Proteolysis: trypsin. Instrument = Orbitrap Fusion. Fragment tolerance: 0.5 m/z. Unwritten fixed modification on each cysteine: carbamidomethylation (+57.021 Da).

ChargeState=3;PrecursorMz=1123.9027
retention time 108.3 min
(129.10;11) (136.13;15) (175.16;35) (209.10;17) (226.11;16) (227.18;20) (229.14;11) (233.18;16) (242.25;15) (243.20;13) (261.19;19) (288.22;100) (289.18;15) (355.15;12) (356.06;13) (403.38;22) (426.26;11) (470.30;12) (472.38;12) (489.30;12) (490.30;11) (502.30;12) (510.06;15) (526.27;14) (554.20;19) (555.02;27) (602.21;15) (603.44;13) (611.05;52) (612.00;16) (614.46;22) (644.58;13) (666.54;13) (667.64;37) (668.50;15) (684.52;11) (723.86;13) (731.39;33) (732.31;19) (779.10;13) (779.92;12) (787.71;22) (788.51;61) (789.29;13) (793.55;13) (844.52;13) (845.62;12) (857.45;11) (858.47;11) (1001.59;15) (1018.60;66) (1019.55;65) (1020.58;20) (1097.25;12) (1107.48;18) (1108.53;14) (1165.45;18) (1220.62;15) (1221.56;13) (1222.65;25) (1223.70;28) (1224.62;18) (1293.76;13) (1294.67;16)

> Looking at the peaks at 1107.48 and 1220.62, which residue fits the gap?
The two peaks differ by 113.14; this matches leucine or isoleucine (L/I), residue mass 113.08.

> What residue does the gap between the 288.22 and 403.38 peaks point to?
They sit 115.16 apart, and that matches aspartate (D) (residue mass 115.03).

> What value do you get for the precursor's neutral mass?
3368.686 Da, the result of (m/z minus 1.00728) times 3.

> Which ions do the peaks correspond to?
{"175.16": "y(1)+", "288.22": "y(2)+", "403.38": "y(3)+", "502.30": "y(4)+", "793.55": "y(7)+", "1018.60": "y(9)+", "1222.65": "y(11)+", "1293.76": "y(12)+", "209.10": "b(2)+", "1107.48": "b(10)+", "554.20": "b(10)++", "1220.62": "b(11)+", "611.05": "b(11)++", "667.64": "b(12)++", "731.39": "b(13)++", "844.52": "b(15)++", "136.13": "imm Y", "1108.53": "b(10)+ isotope", "1221.56": "b(11)+ isotope"}

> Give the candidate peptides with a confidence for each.
#1 HAPQCPESAELLQLLFLEAGFPQGAYVDIR (prob. 0.99)